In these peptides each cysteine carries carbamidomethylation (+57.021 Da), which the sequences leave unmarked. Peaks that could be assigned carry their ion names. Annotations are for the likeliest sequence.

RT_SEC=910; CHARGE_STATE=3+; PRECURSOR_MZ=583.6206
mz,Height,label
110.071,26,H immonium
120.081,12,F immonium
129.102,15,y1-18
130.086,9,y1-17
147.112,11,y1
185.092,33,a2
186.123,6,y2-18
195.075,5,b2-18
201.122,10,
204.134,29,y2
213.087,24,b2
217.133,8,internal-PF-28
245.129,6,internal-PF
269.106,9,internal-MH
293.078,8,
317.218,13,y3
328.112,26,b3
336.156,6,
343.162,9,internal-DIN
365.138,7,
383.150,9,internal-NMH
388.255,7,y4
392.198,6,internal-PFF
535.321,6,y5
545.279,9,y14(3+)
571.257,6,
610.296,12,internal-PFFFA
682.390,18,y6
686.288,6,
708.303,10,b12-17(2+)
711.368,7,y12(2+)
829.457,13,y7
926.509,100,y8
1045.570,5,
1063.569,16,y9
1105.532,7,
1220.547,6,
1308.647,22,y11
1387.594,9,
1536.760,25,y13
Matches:
1. DPDINMHPFFFALGK: 99%
Chemical formula: C83H117N19O21S
Precursor mass error: +0.4 ppm
Explained intensity: 88%
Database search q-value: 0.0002
Stretches of unproven order: N5-M6

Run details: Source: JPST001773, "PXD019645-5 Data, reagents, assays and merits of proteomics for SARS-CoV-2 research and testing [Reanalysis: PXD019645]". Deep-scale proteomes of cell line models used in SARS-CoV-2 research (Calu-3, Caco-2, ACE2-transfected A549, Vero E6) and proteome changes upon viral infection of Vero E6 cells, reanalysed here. Digestion protease: trypsin. The instrument used was Orbitrap Fusion Lumos.